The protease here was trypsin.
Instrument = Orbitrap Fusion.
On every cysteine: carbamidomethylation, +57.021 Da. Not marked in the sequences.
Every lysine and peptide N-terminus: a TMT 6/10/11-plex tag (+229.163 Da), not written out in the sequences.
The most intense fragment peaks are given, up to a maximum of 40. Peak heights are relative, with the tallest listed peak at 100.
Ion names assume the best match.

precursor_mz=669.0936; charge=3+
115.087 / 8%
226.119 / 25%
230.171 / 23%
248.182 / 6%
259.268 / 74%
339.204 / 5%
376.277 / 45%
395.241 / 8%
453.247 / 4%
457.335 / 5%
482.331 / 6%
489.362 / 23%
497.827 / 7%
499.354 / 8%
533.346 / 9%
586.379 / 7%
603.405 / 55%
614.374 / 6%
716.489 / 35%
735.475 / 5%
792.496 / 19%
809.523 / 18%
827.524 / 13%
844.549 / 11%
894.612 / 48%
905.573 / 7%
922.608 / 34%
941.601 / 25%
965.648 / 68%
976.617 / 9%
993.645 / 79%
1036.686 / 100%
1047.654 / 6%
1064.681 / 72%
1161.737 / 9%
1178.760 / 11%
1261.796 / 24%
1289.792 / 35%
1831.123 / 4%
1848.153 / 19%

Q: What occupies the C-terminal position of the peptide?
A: Lysine [K].

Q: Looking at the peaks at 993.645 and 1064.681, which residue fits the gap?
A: Spacing 71.036 -> alanine (A), residue mass 71.037.

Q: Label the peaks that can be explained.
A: 1036.686 (a9) | 993.645 (b8) | 1064.681 (b9) | 965.648 (a8) | 603.405 (y3) | 894.612 (a7) | 376.277 (y1) | 716.489 (y4) | 1289.792 (b11) | 922.608 (b7) | 941.601 (y6) | 226.119 (int PQ) | 1261.796 (a11) | 230.171 (tag ion) | 489.362 (y2) | 792.496 (b6-NH3) | 809.523 (b6) | 827.524 (y5-NH3) | 844.549 (y5) | 976.617 (b8-NH3) | 1161.737 (b10) | 499.354 (b2) | 905.573 (b7-NH3) | 586.379 (y3-NH3) | 482.331 (b2-NH3) | 1047.654 (b9-NH3) | 339.204 (int PQI) | 735.475 (b5-NH3) | 453.247 (int PQIN)

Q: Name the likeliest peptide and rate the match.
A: LRPGVGLAAPQINIK
P(correct): 0.99

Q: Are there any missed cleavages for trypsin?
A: No missed cleavages.